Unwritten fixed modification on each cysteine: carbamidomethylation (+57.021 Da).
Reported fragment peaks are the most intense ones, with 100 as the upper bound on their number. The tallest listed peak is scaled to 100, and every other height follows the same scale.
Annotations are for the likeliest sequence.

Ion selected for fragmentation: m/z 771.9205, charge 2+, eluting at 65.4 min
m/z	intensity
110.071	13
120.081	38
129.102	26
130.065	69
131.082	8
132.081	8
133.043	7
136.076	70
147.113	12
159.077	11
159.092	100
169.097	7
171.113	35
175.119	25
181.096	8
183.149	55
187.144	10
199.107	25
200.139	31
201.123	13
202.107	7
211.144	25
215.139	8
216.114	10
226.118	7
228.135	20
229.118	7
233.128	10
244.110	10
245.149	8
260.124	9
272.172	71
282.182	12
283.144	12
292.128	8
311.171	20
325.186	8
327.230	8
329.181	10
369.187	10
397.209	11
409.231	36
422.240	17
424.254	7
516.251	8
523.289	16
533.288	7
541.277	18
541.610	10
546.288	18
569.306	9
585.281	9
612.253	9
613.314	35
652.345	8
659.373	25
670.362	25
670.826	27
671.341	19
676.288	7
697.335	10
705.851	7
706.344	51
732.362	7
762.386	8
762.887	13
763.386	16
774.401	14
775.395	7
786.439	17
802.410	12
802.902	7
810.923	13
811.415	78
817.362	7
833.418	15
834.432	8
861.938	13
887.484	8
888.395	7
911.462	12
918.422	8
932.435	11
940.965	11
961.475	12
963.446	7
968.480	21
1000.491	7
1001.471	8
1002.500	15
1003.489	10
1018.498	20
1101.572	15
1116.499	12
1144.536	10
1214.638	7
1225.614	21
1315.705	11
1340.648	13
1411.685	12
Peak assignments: y1 +K = 147.113, y5 = 533.288, y8 +PGV = 786.439, y9 +T = 887.484, y10 +D = 1002.500, y11 +V = 1101.572, y13 +TI = 1315.705, b2 +NI = 228.135, b3 +T = 329.181, y1-18 = 129.102, b3-18 = 311.171, b4-18 = 424.254, a2 = 200.139
Top candidate: NITIVDTPGVLSGEK (prob. 65%) or NITLVDTPGVLSGEK (prob. 25%)
Measured neutral mass: 1541.826 Da

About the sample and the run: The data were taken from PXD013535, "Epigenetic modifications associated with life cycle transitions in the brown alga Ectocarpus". Sampled organism(s): Ectocarpus siliculosus. Sample details: strain: Ec32; material: histones from isolated nuclei; extract: acid-extracted histones, SDS-PAGE gel band, protease digest. Proteolysis: trypsin. Fragmentation: HCD; instrument: Q Exactive HF-X.